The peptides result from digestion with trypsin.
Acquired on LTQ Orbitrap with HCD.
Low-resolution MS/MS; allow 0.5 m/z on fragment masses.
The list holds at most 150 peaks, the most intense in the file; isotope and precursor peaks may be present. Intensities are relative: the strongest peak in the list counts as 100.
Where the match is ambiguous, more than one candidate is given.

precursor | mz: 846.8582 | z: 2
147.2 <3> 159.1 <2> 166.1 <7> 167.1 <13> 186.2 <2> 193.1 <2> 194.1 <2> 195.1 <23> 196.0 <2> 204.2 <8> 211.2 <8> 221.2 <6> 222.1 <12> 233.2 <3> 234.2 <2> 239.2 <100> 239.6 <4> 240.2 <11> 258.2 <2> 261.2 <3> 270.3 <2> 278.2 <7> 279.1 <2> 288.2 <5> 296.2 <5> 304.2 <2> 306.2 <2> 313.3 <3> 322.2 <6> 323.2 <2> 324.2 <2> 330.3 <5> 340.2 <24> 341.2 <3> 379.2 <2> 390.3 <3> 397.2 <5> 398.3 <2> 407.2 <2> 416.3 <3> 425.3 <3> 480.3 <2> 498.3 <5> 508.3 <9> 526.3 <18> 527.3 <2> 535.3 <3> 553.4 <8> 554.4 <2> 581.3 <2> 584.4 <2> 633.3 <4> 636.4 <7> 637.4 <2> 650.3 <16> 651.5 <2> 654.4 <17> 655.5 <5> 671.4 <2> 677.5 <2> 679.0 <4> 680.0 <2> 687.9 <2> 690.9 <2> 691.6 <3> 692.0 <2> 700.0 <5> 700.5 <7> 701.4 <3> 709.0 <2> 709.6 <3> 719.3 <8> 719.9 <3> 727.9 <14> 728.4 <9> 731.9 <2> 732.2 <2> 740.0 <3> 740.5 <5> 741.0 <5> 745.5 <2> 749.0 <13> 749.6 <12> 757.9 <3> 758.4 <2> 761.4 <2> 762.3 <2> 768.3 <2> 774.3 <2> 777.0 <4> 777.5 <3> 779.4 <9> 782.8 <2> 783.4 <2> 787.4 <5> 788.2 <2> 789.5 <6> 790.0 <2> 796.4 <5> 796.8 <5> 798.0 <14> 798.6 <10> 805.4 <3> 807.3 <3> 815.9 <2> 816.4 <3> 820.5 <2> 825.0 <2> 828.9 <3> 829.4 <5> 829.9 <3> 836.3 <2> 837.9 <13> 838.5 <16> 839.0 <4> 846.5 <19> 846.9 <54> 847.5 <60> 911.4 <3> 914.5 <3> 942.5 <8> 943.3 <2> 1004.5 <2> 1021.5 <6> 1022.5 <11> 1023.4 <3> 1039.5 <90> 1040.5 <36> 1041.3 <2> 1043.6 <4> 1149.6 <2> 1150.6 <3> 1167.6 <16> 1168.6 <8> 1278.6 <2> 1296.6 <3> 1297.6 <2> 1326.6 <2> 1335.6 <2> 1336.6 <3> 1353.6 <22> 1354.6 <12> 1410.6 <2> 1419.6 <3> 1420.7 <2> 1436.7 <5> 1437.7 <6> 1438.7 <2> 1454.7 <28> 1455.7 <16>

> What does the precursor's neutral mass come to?
Mass (neutral) 1691.702 Da, computed as (m/z − 1.00728) × 2.

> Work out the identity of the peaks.
211.2 a2
222.1 y2-17 or b2-17
239.2 y2 or b2
322.2 b3-18
340.2 b3
379.2 b4-18
397.2 b4
498.3 a5
508.3 b5-18
526.3 b5
527.3 b5 M+1
633.3 y5-17
636.4 b6-18
650.3 y5
651.5 y5 M+1
654.4 b6
655.5 b6 M+1
727.9 y12(2+) or b12(2+)
761.4 y6-18
779.4 y6
796.4 y13(2+)
837.9 precursor-18(2+)
914.5 b8
942.5 y7
943.3 y7 M+1
1021.5 y8-18
1022.5 y8-17
1023.4 y8-17 M+1
1039.5 y8
1040.5 y8 M+1
1043.6 b9
1149.6 y9-18
1150.6 y9-17
1167.6 y9
1168.6 y9 M+1
1296.6 y10
1297.6 y10 M+1
1336.6 y11-17
1353.6 y11
1354.6 y11 M+1
1454.7 b12 or y12

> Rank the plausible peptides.
#1 THTGEKPYEC(cam)NHYG	confident, 99%

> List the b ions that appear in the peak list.
b3, b4, b5, b6, b8 and b9.